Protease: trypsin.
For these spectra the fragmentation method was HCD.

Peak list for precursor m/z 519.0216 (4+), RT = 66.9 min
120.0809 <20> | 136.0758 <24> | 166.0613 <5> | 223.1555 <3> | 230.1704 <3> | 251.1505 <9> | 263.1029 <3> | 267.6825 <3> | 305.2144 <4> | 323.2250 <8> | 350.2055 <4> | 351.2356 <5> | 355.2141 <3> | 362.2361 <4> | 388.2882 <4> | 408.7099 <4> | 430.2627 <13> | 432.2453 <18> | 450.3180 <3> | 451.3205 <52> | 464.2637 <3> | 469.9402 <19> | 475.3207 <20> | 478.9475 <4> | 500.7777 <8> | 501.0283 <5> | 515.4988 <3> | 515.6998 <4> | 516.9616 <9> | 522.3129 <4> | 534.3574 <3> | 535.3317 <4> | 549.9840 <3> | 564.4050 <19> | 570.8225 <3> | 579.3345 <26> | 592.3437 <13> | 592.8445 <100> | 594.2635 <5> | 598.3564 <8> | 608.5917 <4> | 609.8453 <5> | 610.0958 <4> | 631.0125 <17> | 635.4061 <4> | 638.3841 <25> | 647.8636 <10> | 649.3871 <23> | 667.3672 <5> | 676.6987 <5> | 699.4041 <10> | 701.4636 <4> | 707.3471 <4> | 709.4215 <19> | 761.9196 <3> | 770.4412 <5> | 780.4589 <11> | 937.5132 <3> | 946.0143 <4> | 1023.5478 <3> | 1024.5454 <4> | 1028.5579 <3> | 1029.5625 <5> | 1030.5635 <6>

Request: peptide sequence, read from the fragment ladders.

For precursor m/z 519.0216 and charge 4+: neutral mass 2072.057 Da.

Stepping through the y ions from the C-terminus, beginning from water plus a proton (19.018):
y1 451.3205: +432.3027 = K(+304.21)
y2 598.3564: +147.0359 = M(+15.99)
y3 699.4041: +101.0477 = T
y4 770.4412: +71.0371 = A
How far from the last y ion to MH+? 1302.62 = a gap (residues unknown)

b fragments, read from the N-terminus, starting with one proton (1.007):
b1 362.2361: +361.2288 = G with the terminal +304.21
b2 475.3207: +113.0846 = L/I
b3 638.3841: +163.0634 = Y
b4 709.4215: +71.0374 = A
b5 780.4589: +71.0374 = A

Given the precursor mass, the b ion at 780.4589 and the y ion at 770.4412 break bonds that are 523.17 apart: a gap (residues unknown)

Combined: (tmtpro)-GLYAA<523.17>ATM(ox)K(tmtpro). These steps give only the mass of each gap. Leu and Ile weigh the same, so both are written L.

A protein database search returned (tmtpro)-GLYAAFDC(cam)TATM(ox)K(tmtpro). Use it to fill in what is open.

Gap 523.17 -> FDC(cam)T (523.174)
Total: 2072.057 Da calculated, 2072.057 Da from the precursor.

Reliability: secure
Fragment ions: y1 = 451.3205, y2 = 598.3564, y3 = 699.4041, y3^2 = 350.2055, y4 = 770.4412, b1 = 362.2361, b2 = 475.3207, b3 = 638.3841, b4 = 709.4215, b5 = 780.4589, y2-64 = 534.3574, y3-64 = 635.4061, b7-18 = 1024.5454, imm(F) = 120.0809, imm(Y) = 136.0758, tag ion = 305.2144